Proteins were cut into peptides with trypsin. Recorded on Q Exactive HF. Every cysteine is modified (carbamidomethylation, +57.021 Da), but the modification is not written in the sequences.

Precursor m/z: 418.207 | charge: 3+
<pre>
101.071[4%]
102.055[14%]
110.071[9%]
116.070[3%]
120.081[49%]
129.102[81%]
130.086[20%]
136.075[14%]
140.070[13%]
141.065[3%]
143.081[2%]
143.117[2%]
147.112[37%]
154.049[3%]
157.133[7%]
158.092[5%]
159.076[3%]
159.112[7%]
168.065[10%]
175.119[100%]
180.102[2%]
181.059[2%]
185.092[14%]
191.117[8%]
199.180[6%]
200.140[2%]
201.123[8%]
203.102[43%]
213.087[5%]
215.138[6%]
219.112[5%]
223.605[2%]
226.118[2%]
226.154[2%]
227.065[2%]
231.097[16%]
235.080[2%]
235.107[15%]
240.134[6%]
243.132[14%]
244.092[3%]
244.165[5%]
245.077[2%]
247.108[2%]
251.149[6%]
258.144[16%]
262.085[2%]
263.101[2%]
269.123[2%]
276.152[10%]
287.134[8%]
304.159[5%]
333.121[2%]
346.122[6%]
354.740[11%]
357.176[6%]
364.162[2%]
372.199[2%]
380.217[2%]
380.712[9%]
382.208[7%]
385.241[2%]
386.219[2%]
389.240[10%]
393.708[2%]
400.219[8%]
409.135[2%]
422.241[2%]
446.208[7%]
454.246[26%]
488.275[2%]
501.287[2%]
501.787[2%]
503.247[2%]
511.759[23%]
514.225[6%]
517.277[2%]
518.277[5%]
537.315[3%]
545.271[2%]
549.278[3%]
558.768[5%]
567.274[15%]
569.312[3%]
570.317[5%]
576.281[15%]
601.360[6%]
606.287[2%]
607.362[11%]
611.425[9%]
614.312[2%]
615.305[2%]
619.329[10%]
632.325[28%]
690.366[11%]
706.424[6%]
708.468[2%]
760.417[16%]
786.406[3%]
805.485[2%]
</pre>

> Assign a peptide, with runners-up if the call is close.
TEDFKNELEK [almost certain, 99%]

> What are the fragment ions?
* 102.06 = imm. E
* 120.08 = imm. F
* 129.10 = y1-H2O
* 130.09 = y1-NH3
* 147.11 = y1
* 203.10 = a2
* 213.09 = b2-H2O
* 231.10 = b2
* 258.14 = y2-H2O
* 276.15 = y2
* 346.12 = b3
* 357.18 = NEL internal
* 372.20 = y6-NH3++
* 380.71 = y6++
* 389.24 = y3
* 454.25 = y7++
* 503.25 = y8-NH3++
* 511.76 = y8++
* 518.28 = y4
* 567.27 = y9-H2O++
* 576.28 = y9++
* 614.31 = y5-H2O
* 632.33 = y5
* 760.42 = y6

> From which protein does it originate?
Ubiquitin carboxyl-terminal hydrolase (100118820, A0A7M7TE66), residues 59 to 68.

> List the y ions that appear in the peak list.
y1, y2, y3, y4, y5, y6, y7, y8 and y9.

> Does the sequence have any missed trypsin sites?
1: after K5.

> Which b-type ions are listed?
b2 and b3.